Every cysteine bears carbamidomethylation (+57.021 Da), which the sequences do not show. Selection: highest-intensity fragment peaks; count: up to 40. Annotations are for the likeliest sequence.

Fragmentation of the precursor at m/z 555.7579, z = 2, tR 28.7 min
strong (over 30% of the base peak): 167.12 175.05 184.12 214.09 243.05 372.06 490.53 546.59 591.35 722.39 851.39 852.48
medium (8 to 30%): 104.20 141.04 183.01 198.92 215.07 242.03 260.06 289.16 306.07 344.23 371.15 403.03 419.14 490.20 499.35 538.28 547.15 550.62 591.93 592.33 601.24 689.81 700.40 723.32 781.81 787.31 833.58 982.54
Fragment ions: 591.35: y5, 722.39: y6, 851.39: y7, 175.05: y1, 546.59: parent-H2O^2+, 372.06: b3-NH3, 243.05: b2-NH3, 490.53: y4, 852.48: y7 isotope, 306.07: y2, 419.14: y3, 260.06: b2, 242.03: b2-H2O, 723.32: y6 isotope, 982.54: y8, 371.15: b3-H2O, 289.16: y2-NH3, 787.31: b7-H2O, 104.20: Imm-M
Call: QMEMTAIMR
Confidence: near certain
Mods: none
Elemental formula: C44H79N13O14S3
Calculated monoisotopic mass: 1109.5032 Da
Intensity explained: 58%
Backbone bonds with an ion: 8 of 8
Taxon: Chlamydomonas reinhardtii
Stretches of unproven order: none

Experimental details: The sample was sourced from Chlamydomonas reinhardtii. Conditions of this sample: material: cells; genotype: expressing Venus-3xFLAG-tagged chloroplast protein; treatment: anti-FLAG affinity purification; medium: TP medium, air bubbling, 150 umol photons m-2 s-1 light; extract: FLAG pull-down eluate, in-gel tryptic digest. The digesting enzyme was trypsin. Measurements were performed with Orbitrap Fusion Lumos as the instrument. Expect fragment mass errors of up to 0.5 m/z.